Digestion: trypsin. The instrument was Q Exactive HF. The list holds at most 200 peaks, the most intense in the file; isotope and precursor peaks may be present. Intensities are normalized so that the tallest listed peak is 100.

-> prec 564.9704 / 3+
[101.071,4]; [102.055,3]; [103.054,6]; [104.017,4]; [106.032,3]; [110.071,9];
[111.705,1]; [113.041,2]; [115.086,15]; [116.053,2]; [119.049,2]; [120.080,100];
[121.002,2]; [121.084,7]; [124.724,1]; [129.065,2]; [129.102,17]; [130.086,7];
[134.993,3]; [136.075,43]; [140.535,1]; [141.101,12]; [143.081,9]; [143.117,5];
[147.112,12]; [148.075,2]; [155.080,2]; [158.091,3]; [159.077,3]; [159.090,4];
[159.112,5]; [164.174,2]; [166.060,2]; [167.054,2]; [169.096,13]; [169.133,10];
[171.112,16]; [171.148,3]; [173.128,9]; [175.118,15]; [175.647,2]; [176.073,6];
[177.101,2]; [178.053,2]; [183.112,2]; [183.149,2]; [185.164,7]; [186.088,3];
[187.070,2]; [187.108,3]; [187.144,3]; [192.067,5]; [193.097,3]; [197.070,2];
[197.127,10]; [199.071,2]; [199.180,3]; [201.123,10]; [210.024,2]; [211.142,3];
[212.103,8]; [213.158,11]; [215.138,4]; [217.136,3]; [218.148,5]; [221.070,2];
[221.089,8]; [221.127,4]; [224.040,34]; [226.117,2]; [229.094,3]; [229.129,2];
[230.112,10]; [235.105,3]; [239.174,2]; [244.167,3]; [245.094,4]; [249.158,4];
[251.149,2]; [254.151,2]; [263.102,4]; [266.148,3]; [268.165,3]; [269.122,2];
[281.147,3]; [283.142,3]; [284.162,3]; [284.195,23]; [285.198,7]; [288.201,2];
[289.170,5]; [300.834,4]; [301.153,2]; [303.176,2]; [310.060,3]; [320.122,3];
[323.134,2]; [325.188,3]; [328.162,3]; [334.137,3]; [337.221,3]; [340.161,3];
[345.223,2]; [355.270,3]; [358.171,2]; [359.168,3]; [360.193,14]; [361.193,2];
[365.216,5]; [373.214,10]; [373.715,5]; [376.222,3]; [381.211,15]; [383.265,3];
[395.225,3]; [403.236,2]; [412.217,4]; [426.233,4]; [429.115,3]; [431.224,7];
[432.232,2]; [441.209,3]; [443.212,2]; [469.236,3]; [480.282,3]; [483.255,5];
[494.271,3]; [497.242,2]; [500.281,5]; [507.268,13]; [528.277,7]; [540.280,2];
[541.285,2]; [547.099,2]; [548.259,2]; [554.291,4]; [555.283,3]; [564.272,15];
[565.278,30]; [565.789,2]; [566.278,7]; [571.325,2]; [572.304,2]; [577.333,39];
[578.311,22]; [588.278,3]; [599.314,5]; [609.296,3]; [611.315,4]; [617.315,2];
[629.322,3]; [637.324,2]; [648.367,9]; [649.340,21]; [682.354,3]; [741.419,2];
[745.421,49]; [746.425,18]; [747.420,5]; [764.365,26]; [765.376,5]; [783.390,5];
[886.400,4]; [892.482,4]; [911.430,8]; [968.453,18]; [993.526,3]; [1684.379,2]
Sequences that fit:
1) AASLTGAGATFPAPVYAK, 99%
Calculated monoisotopic mass: 1691.8883 Da; Cleavages seen: 14 of 17; Measured neutral mass: 1691.889 Da
Ion assignments:
int(GA-CO) 101.071
a2 115.086
immonium F 120.080
immonium F isotope 121.084
int(GA) 129.065
y1-H2O 129.102
y1-NH3 130.086
immonium Y 136.075
int(PA-CO) 141.101
b2 143.081
y1 147.112
int(AS) 159.077
int(PA) 169.096
int(PV-CO) 169.133
int(GAG) 186.088
int(LT-CO) 187.144
int(PV) 197.127
y2-NH3 201.123
b3-H2O 212.103
int(LT) 215.138
y2 218.148
b3 230.112
int(YA) 235.105
int(PAP) 266.148
int(APV) 268.165
y5++ 289.170
b4-H2O 325.188
int(PVY) 360.193
int(PVY) isotope 361.193
int(PAPV) 365.216
y7++ 373.214
y7++ isotope 373.715
y3 381.211
b5-H2O 426.233
int(APVY) 431.224
y4 480.282
b6-H2O 483.255
int(PAPVY) 528.277
y17+++ 541.285
b7-H2O 554.291
b7 572.304
y5 577.333
int(PAPVYA) 599.314
b8-H2O 611.315
b8 629.322
y6 648.367
b9-H2O 682.354
y7 745.421
y7 isotope 746.425
b10-H2O 783.390
y8 892.482
y9 993.526